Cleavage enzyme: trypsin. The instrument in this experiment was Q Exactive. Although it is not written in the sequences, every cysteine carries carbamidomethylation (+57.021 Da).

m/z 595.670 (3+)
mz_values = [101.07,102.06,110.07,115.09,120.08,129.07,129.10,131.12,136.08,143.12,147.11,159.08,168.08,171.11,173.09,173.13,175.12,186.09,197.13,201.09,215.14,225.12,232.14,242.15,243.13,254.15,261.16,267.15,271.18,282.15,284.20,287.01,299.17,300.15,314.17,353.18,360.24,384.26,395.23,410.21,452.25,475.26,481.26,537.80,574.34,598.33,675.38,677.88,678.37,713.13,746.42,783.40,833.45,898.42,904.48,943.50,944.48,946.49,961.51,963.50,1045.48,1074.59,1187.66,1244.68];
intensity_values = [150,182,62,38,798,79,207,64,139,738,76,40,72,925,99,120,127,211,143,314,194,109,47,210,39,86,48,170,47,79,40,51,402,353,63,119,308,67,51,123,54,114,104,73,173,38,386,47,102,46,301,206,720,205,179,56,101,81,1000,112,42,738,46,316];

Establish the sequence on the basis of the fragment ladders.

With m/z 595.670 and charge 3+, the precursor has a neutral mass of 1783.988 Da.

With water plus a proton (19.018) as the starting point, the y ladder from the C-terminus reads:
y1 147.11: +128.09 = K
y3 360.24: +213.13 = a gap, perhaps G + R, or N + V
y4 475.26: +115.02 = D
y5 574.34: +99.08 = V
y6 675.38: +101.04 = T
y7 746.42: +71.04 = A
y8 833.45: +87.03 = S
y9 904.48: +71.03 = A
y10 961.51: +57.03 = G
y11 1074.59: +113.08 = L/I
y12 1187.66: +113.07 = L/I
y13 1244.68: +57.02 = G
Intact peptide (MH+) less the final y ion: 540.32 = unidentified residues

Series: b; read from: N-terminus; start: a proton (1.007):
b2 171.11: +170.10 = a gap, perhaps A + V, or G + L/I
b3 300.15: +129.04 = E
b ion 598.33: +298.18 = unidentified residues

From b 300.15, y 1244.68 and the neutral mass: 241.17 = a gap, perhaps K + L/I

Together the steps give [gap 170.10]E[gap 241.17]GLLGASATVD[gap 213.13]K, with each open stretch written as its mass. Each L may be isoleucine.

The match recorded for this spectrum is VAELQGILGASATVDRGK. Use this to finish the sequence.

170.10 = VA (calculated 170.106)
241.17 = LQ (calculated 241.143)
213.13 = RG (calculated 213.123)
Whole peptide: calculated 1783.979 Da, measured 1783.988.

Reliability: 0.99
Explained peaks: immonium Q at 101.07 | immonium E at 102.06 | internal GA at 129.07 | y(1)-H2O at 129.10 | a(2) at 143.12 | y(1) at 147.11 | internal AS at 159.08 | b(2) at 171.11 | internal AT at 173.09 | internal QG at 186.09 | internal AE at 201.09 | internal EL-CO at 215.14 | internal EL-H2O at 225.12 | internal LQ at 242.15 | internal EL at 243.13 | b(3)-H2O at 282.15 | internal GIL at 284.20 | internal LQG at 299.17 | b(3) at 300.15 | internal AEL at 314.17 | y(3) at 360.24 | b(4)-H2O at 395.23 | y(4) at 475.26 | y(10)++ at 481.26 | y(11)++ at 537.80 | y(5) at 574.34 | b(6) at 598.33 | y(6) at 675.38 | y(14)-H2O++ at 677.88 | y(14)-NH3++ at 678.37 | y(7) at 746.42 | y(8) at 833.45 | y(9) at 904.48 | y(10)-H2O at 943.50 | y(10)-NH3 at 944.48 | y(10) at 961.51 | y(11) at 1074.59 | y(12) at 1187.66 | y(13) at 1244.68